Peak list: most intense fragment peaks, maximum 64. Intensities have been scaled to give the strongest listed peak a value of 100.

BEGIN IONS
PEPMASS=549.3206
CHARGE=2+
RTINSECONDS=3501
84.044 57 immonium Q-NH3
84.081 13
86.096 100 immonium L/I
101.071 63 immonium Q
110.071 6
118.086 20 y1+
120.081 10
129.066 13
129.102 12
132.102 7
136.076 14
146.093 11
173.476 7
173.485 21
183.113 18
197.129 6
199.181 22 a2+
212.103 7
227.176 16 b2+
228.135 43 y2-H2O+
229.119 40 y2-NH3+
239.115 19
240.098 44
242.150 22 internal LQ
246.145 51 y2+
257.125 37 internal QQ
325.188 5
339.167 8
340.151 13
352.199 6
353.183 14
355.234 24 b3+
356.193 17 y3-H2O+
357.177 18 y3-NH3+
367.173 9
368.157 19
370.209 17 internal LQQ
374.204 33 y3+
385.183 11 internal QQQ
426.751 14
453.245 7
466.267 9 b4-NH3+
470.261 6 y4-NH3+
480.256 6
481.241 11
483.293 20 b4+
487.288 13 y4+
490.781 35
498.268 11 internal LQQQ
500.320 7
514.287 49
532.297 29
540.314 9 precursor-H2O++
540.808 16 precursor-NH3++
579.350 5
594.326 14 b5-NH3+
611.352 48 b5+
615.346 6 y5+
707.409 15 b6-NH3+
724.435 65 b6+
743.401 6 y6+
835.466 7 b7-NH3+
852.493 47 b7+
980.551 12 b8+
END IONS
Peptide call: LLQQQIQQV (0.99)
Molecular formula: C48H84N14O15
Calculated monoisotopic mass: 1096.6241 Da
Precursor mass error: +2.4 ppm
Share of listed intensity explained: 67%
Bond coverage: 7 of 8
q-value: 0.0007
Protein: Transcription factor SOX-13 (SOX13, Q9UN79)
Observed mass: 1096.627 Da
Order taken from the database: none

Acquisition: Biological source: Homo sapiens. Sample details: run type: fraction series; strain: SK-N-MC expressing HLA-A*02:01; material: cells; health: Ewing sarcoma; treatment: interferon gamma; dose: 100 IU/mL; time: 24 h; extract: HLA class I peptides (bb7.2 immunoprecipitation); fraction: 5. The peptides were not produced by a protease digestion step. The spectra come from Orbitrap Fusion, and fragmentation was by HCD.